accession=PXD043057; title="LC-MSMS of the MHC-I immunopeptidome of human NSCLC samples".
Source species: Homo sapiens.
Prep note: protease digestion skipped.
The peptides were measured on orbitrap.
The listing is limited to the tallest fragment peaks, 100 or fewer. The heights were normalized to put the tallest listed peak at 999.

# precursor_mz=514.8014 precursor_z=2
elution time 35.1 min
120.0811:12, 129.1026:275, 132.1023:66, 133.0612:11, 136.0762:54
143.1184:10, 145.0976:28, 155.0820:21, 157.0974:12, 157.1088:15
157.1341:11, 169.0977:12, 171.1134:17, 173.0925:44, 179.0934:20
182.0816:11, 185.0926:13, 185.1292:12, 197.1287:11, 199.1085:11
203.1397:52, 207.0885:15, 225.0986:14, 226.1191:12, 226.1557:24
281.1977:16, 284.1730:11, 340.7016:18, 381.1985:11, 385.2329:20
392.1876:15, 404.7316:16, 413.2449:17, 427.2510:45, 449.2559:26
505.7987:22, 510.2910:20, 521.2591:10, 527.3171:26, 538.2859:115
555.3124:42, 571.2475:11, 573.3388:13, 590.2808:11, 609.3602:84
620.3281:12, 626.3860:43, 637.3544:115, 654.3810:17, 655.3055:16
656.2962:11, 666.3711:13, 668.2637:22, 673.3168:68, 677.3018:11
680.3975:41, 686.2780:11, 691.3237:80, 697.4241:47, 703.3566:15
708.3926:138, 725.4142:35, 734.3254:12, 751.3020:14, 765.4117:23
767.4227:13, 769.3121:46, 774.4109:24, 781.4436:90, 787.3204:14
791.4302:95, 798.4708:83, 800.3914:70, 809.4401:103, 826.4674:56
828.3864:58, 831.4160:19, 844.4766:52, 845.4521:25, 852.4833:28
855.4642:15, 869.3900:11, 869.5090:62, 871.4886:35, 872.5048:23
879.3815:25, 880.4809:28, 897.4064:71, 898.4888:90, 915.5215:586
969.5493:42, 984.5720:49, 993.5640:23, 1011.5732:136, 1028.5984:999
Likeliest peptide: RNRQVATAL
Assignment confidence: 99%
Other candidates: -
PTMs: none
Elemental formula: C42H77N17O13
Bond coverage: 7 of 8
Precursor neutral mass: 1027.588 Da
Fragment annotation:
132.1023 → y1
203.1397 → y2
872.5048 → y8
427.2510 → b3
555.3124 → b4
654.3810 → b5
725.4142 → b6
826.4674 → b7
449.2559 → b8 2+
185.1292 → y2-H2O
855.4642 → y8-NH3
538.2859 → b4-NH3
637.3544 → b5-NH3
708.3926 → b6-NH3
809.4401 → b7-NH3
404.7316 → b7-H2O 2+
880.4809 → b8-NH3
527.3171 → a4
626.3860 → a5
697.4241 → a6
798.4708 → a7
505.7987 → parent-H2O 2+
1028.5984 → parent